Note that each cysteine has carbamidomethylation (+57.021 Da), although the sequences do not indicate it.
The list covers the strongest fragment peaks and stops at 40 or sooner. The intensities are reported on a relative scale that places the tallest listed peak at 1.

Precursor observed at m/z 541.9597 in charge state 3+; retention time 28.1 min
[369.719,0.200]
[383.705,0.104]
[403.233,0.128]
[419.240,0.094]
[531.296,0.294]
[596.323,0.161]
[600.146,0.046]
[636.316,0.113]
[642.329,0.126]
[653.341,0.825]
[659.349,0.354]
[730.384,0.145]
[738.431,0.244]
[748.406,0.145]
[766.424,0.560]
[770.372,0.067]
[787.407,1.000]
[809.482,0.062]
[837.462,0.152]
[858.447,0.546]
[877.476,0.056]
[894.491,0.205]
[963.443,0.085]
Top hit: QRPVDGLAGAQQDLR [very strong]
Chemical formula: C67H114N24O23
Calculated monoisotopic mass: 1622.8489 Da
Intensity explained: 90%
Bonds covered: 9 of 14
Neutral mass: 1622.857 Da
Stretches of unproven order: R2-D5, D13-R15
Interpreted peaks: 403.233 y3; 419.240 b8²⁺; 531.296 y4; 596.323 b5; 636.316 b6-NH3; 642.329 y5-NH3; 653.341 b6; 659.349 y5; 730.384 y6; 738.431 a7; 748.406 y14²⁺; 766.424 b7; 770.372 y7-NH3; 787.407 y7; 837.462 b8; 858.447 y8; 894.491 b9

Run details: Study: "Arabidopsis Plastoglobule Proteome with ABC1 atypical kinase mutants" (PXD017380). Sample origin: Arabidopsis thaliana. Proteins were cut into peptides with trypsin. The instrument in this experiment was Q Exactive.